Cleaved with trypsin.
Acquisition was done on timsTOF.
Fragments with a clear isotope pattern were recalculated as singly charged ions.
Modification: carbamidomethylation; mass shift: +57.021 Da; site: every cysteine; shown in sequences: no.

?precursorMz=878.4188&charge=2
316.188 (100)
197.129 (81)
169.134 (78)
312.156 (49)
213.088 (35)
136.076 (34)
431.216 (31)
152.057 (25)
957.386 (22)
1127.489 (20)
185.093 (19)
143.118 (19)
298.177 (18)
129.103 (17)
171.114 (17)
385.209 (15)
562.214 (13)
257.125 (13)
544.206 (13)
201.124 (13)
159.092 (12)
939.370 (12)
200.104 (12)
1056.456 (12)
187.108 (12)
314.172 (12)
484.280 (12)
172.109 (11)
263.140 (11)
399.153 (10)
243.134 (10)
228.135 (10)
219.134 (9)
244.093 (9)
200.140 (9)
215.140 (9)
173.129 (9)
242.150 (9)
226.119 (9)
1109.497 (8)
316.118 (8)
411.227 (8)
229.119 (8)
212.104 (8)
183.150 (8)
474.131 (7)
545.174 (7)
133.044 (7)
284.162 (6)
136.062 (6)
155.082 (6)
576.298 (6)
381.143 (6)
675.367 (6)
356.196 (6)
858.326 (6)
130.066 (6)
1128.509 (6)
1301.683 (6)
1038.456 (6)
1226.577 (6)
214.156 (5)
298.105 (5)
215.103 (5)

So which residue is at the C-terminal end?
Threonine (T)

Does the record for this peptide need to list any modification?
Nope.

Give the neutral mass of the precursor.
It comes to 1754.823 Da, via (m/z − 1.00728) × 2.

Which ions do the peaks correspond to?
316.19: y3; 312.16: int. VDP; 136.08: imm. Y; 431.22: y4; 957.39: b8; 1127.49: b10; 298.18: y3-H2O; 385.21: int. DVVA; 562.21: b5-H2O; 201.12: y2-H2O; 939.37: b8-H2O; 1056.46: b9; 314.17: int. DVV; 399.15: b4-H2O; 219.13: y2; 1109.50: b10-H2O; 316.12: b3; 411.23: int. VVDP; 858.33: b7; 1038.46: b9-H2O; 1226.58: b11; 298.11: b3-H2O

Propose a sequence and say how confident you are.
EGETYYDVVAVVDPVT
Reliability: near certain

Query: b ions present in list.
b3, b7, b8, b9, b10 and b11.